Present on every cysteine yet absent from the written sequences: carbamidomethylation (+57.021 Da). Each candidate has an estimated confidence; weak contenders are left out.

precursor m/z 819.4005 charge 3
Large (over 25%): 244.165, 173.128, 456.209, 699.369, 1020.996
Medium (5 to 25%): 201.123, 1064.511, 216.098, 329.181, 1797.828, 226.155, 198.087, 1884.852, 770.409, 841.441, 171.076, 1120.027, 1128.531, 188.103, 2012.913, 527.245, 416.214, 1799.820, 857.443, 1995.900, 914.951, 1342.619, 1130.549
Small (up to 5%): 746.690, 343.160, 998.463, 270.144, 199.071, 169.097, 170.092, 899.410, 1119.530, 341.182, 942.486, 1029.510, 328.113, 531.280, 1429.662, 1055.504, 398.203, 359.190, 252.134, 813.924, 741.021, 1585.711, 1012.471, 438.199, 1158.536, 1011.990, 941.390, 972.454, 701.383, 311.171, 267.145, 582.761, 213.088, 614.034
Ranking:
- TVQSPDDSTRAPATSTAAPATADPK (secure)
Elemental formula: C101H166N30O41 | Theoretical neutral mass: 2455.1827 Da | Error: -1.2 ppm | Explained intensity: 82% | Cleavages seen: 17 of 24 | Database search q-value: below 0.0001 | Protein: Phosphate import ATP-binding protein PstB (pstB, B8GYG4) | Protein positions: 2-26 | Protein's organism: Caulobacter vibrioides | Precursor neutral mass: 2455.180 Da
Fragment matches: 169.097 -> internal-AP, 173.128 -> a2, 188.103 -> internal-QS-CO, 198.087 -> internal-QS-H2O, 201.123 -> b2, 213.088 -> internal-PD, 216.098 -> internal-QS, 226.155 -> y2-H2O, 244.165 -> y2, 252.134 -> internal-PAT-H2O, 270.144 -> internal-PAT, 311.171 -> b3-H2O, 328.113 -> internal-PDD, 329.181 -> b3, 341.182 -> y3-H2O, 359.190 -> y3, 398.203 -> b4-H2O, 416.214 -> b4, 456.209 -> internal-PATAD, 531.280 -> y5, 699.369 -> y7, 770.409 -> y8, 813.924 -> y17²⁺, 841.441 -> y9, 857.443 -> y18²⁺, 914.951 -> y19²⁺, 942.486 -> y10, 972.454 -> y20²⁺, 1011.990 -> y21-H2O²⁺, 1012.471 -> y21-NH3²⁺, 1020.996 -> y21²⁺, 1029.510 -> y11, 1055.504 -> y22-H2O²⁺, 1064.511 -> y22²⁺, 1119.530 -> y23-H2O²⁺, 1120.027 -> y23-NH3²⁺, 1128.531 -> y23²⁺, 1130.549 -> y12, 1158.536 -> b11

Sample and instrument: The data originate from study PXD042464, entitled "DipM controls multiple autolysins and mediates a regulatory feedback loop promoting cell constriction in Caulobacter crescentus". This sample is of Caulobacter vibrioides origin. Sample conditions: strain: NA1000 derivative; material: cells; extract: anti-FLAG co-immunoprecipitation after formaldehyde crosslinking. Protein cleavage by trypsin. Acquired on Q Exactive Plus with HCD.